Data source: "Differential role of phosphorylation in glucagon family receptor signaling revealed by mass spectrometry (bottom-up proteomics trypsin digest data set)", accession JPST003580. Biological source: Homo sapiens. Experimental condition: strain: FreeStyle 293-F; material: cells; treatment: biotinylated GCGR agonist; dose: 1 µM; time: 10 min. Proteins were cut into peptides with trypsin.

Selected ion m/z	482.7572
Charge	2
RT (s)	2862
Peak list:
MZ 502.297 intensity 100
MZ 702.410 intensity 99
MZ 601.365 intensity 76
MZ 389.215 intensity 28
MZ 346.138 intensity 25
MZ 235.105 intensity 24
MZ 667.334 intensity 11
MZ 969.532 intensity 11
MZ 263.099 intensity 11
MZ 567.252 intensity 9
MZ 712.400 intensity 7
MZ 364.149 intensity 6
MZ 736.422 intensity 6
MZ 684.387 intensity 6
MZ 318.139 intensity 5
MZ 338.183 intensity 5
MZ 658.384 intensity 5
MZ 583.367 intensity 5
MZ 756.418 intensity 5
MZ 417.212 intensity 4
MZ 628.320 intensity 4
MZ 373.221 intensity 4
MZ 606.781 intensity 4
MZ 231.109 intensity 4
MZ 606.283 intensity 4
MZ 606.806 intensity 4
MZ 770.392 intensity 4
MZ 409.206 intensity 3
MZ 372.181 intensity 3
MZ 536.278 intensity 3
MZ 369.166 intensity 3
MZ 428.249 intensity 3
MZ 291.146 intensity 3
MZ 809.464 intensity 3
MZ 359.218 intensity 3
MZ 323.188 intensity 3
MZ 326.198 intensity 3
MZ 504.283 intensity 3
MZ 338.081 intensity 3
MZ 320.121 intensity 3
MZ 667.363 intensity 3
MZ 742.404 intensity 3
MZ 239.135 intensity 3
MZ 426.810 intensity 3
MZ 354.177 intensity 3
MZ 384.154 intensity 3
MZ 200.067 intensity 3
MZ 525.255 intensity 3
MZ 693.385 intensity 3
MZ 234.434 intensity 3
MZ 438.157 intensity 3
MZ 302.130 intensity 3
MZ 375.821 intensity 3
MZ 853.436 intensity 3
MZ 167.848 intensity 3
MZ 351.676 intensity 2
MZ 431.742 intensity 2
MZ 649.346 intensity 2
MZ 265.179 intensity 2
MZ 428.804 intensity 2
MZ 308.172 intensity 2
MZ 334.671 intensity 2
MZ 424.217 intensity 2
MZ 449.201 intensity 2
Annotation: {"235.11": "a2", "263.10": "b2", "346.14": "b3-H2O", "364.15": "b3", "389.22": "y3", "502.30": "y4", "601.37": "y5", "702.41": "y6"}
Suggested sequence: DFTVLVDR, probability 0.99
PTMs: none | Elemental formula: C43H69N11O14 | Calculated mass: 963.5025 Da | Mass error: -2.8 ppm | Protein match: Peroxisomal ATPase PEX1 (PEX1, O43933) | Neutral mass: 963.500 Da